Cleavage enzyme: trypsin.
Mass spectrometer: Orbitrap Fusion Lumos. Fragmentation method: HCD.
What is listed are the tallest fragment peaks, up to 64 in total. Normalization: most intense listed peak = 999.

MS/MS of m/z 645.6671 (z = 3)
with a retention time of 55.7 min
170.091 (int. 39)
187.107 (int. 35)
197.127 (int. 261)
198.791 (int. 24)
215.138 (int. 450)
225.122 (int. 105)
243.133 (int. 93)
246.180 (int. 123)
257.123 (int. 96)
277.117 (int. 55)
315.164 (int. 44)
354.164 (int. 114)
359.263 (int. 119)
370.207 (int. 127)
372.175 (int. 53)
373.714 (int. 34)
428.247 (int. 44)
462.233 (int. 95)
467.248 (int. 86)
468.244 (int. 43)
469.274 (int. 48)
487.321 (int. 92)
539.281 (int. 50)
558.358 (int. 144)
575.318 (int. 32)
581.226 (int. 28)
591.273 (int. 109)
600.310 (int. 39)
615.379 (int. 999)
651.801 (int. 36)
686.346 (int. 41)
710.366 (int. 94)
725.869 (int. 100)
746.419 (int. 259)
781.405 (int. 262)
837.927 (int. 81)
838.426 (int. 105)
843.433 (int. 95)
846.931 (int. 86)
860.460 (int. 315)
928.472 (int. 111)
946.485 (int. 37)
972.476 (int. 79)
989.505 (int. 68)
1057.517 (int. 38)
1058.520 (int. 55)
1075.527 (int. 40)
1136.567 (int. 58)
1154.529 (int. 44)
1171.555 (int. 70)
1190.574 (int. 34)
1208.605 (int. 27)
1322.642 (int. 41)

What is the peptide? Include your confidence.
EIELKDAFENMGAQLVK
Reliability: 0.99

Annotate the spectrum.
- a2, 215.138
- b2-H2O, 225.122
- b2, 243.133
- y2, 246.180
- internal-GAQ, 257.123
- internal-FE, 277.117
- internal-KDA, 315.164
- b3-H2O, 354.164
- y3, 359.263
- internal-GAQL, 370.207
- b3, 372.175
- y7^2, 373.714
- internal-LKDA, 428.247
- internal-KDAF, 462.233
- b4-H2O, 467.248
- y4, 487.321
- y5, 558.358
- y6, 615.379
- b11-H2O^2, 651.801
- b6-H2O, 710.366
- y13^2, 725.869
- y7, 746.419
- b7-H2O, 781.405
- y15-H2O^2, 837.927
- y15-H2O^2 isotope, 838.426
- y8-NH3, 843.433
- y15^2, 846.931
- y8, 860.460
- b8-H2O, 928.472
- b8, 946.485
- y9-NH3, 972.476
- y9, 989.505
- b9-H2O, 1057.517
- b9, 1075.527
- y10, 1136.567
- b10-H2O, 1171.555
- y11-NH3, 1190.574
- y12, 1322.642

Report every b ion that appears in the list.
b2, b3, b8 and b9.

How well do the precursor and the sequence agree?
theoretical_mz=645.6679; error=-1.3 ppm.

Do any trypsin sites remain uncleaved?
Uncut after K5; total 1.